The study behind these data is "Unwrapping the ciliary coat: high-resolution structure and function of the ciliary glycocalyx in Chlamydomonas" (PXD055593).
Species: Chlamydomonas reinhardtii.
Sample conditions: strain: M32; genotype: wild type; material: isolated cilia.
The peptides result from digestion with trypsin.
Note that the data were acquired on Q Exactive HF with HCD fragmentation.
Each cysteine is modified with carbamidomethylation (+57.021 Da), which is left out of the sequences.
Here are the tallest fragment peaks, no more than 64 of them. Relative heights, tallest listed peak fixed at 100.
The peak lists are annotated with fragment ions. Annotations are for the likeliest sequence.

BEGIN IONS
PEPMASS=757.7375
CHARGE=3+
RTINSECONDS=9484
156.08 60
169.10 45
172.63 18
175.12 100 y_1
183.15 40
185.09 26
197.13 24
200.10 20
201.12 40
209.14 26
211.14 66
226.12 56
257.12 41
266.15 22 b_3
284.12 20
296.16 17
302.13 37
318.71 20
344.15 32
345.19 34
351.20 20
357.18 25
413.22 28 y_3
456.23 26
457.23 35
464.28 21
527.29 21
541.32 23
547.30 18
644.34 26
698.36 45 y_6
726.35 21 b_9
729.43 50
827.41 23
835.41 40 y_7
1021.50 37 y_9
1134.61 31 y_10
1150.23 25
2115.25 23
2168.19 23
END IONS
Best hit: PPASAASSGVAQLLSVHGLDTHR (confidence 90%)
Modifications: none
Error: +6.1 ppm
Matched intensity: 25%
Backbone bonds with an ion: 8 of 22
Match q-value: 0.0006
Source protein: Cilia- and flagella-associated protein 44 (CHLRE_09g386736v5, A0A2K3DCF8)
Observed mass: 2270.191 Da
Peptide ends: one end was not made by the enzyme
Residues the ladder does not order: P1-A3, S4-G9, V10-L13, S15-V16, G18-D20, T21-H22